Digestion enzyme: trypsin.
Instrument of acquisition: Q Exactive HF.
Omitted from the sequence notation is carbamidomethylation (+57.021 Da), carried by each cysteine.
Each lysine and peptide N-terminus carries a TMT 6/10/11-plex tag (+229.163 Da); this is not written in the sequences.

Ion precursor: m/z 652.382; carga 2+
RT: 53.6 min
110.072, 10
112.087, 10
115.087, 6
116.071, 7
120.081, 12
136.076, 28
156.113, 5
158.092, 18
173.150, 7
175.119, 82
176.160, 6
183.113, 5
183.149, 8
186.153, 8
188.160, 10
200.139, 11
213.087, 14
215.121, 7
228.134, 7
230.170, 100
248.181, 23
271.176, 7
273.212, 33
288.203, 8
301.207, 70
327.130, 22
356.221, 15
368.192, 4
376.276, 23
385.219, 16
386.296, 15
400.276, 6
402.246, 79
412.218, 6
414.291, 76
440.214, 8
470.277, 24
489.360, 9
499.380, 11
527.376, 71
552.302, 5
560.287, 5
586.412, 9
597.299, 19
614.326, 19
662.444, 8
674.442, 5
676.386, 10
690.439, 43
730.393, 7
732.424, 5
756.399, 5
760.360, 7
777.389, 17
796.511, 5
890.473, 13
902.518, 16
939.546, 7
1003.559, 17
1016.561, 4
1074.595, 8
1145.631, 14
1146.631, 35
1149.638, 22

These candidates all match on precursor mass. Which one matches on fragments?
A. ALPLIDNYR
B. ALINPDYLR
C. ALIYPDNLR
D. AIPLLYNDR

C - ALIYPDNLR.

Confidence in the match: 0.99
Fragment matches: {"112.087": "R-NH3 immonium", "136.076": "Y immonium", "158.092": "y1-NH3", "175.119": "y1", "200.139": "NL-CO internal", "213.087": "PD internal", "228.134": "NL internal", "230.170": "intact tag", "271.176": "y2-NH3", "273.212": "a1", "288.203": "y2", "301.207": "b1", "327.130": "PDN internal", "385.219": "y3-NH3", "386.296": "a2", "402.246": "y3", "414.291": "b2", "440.214": "PDNL internal", "499.380": "a3", "527.376": "b3", "597.299": "y5-NH3", "614.326": "y5", "662.444": "a4", "690.439": "b4", "760.360": "y6-NH3", "777.389": "y6", "890.473": "y7", "902.518": "b6", "1003.559": "y8", "1016.561": "b7"}